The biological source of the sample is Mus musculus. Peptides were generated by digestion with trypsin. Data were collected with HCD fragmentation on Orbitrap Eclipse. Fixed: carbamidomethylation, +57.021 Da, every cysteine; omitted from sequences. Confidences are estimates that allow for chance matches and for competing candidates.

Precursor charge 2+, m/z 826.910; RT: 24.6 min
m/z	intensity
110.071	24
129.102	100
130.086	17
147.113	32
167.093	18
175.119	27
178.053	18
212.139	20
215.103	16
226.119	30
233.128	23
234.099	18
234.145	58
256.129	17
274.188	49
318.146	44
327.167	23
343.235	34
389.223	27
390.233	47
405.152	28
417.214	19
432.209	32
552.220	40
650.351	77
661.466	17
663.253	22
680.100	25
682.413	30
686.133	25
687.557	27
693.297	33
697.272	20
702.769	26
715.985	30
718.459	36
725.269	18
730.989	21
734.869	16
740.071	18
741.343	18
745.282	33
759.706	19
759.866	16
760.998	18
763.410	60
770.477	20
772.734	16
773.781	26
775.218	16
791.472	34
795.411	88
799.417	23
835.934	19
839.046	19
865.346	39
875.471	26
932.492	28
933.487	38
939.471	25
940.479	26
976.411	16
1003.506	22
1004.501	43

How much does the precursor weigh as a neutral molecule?
Result 1651.805 Da; calc: (m/z − 1.00728) × 2.

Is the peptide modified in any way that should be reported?
Yes. Modification entry: oxidation on M2 and oxidation on M4.

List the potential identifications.
KM[Oxidation]NM[Oxidation]LAGPQPYGVSK
Estimated probability: 99%

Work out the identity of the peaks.
147.113 [y1 +K] | 234.145 [y2 +S] | 390.233 [y4 +GV] | 650.351 [y6 +PY] | 875.471 [y8 +PQ] | 932.492 [y9 +G] | 1003.506 [y10 +A] | 129.102 [y1-H2O] | 130.086 [y1-NH3] | 212.139 [b2-CH4SO] | 939.471 [b9-CH4SO] | 940.479 [b9-CH4SO isotope]

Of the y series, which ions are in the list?
y1, y2, y4, y6, y8, y9 and y10.

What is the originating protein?
182 kDa tankyrase-1-binding protein (Tnks1bp1, P58871), residues 80 to 94.